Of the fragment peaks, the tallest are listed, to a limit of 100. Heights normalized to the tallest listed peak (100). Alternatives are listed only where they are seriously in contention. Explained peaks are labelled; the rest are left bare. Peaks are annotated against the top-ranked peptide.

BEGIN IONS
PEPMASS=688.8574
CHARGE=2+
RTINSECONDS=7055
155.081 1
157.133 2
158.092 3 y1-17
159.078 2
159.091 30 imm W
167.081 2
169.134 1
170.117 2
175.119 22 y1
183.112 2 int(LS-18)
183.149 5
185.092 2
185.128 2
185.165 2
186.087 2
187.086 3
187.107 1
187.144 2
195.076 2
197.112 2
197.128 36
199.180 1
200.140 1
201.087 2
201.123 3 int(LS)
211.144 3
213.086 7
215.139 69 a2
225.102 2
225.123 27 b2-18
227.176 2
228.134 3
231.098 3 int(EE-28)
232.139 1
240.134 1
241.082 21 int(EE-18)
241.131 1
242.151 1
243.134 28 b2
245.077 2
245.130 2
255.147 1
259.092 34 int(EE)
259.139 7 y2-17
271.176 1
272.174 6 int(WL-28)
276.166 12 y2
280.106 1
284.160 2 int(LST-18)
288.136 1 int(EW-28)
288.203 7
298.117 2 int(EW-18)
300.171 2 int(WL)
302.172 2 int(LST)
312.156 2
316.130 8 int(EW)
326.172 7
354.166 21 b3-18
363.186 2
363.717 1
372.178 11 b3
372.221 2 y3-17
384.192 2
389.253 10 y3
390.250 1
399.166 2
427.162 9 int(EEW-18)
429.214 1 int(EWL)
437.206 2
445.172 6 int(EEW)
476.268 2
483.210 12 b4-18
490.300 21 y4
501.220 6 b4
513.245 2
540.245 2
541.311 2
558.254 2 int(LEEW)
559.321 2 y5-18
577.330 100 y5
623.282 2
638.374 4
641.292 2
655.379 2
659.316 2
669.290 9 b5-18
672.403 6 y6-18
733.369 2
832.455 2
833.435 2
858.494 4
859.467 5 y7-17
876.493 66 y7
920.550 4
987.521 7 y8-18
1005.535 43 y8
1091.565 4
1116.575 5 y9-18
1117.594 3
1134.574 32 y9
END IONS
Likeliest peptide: ELEEWLSTITR [very high, 99%]
Modifications: none
Chemical formula: C61H97N15O21
Share of listed intensity explained: 80%
Backbone bonds with an ion: 8 of 10
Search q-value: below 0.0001
From protein: MotA/TolQ/ExbB proton channel family protein (SPO3172, Q5LNN1)
Protein's organism: Ruegeria pomeroyi
Measured neutral mass: 1375.700 Da
Likely co-fragmented peptide: AKADGISEDDQKFWEAEVQELTDK [z=4] - b2 (200.140); b3 (271.176); y3 (363.186); y4 (476.268); y6 (733.369)

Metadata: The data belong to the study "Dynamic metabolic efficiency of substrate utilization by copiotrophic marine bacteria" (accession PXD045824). The study covers Alteromonas macleodii and Ruegeria pomeroyi DSS-3. Experimental condition: strain: DSS-3; material: cells; medium: acetate. The proteins underwent trypsin digestion. The data come from Orbitrap Fusion.